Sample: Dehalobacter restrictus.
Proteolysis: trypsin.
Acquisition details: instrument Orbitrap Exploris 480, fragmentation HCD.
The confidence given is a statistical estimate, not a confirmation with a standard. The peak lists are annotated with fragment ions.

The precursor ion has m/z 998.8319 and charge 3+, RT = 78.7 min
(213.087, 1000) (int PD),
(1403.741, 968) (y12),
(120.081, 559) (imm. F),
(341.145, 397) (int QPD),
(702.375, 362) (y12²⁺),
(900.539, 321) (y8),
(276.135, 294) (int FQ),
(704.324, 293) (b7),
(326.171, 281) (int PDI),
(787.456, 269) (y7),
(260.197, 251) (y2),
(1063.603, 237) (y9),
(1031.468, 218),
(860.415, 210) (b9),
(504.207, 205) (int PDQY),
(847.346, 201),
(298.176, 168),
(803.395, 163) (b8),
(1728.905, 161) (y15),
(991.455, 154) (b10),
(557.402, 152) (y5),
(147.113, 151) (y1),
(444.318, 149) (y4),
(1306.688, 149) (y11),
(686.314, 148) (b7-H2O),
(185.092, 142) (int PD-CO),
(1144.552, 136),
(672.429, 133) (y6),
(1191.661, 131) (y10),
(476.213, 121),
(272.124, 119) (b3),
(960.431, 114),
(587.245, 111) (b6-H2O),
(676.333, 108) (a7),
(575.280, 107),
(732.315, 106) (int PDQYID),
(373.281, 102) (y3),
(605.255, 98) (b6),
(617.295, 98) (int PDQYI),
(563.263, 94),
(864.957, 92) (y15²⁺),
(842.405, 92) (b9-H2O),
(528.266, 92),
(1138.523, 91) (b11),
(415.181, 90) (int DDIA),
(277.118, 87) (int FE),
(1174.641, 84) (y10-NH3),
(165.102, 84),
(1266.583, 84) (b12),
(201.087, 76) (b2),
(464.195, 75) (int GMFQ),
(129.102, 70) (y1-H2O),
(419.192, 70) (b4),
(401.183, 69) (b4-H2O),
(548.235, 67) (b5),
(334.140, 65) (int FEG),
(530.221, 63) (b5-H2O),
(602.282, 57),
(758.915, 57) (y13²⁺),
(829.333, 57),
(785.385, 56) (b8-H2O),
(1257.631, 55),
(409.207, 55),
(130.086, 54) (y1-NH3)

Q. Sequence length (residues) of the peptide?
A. Peptide length = 27 residues.

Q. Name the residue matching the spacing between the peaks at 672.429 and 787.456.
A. The spacing of 115.027 matches aspartate (D), whose residue mass is 115.027.

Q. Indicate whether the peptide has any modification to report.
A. No modification to report.

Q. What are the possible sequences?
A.
1. EAAFEGVVGMFQPDIPDQYIDDIAILK, probability 0.99

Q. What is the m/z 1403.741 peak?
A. Ion: y12. m/z: 1403.741. Corresponds to the last 12 residues (PDQYIDDIAILK), charge 1+.

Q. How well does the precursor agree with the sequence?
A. Against the calculated m/z of 998.8317, the error is +0.2 ppm.

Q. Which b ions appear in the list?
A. b2, b3, b4, b5, b6, b7, b8, b9, b10, b11 and b12.

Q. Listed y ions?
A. y1, y2, y3, y4, y5, y6, y7, y8, y9, y10, y11, y12, y13 and y15.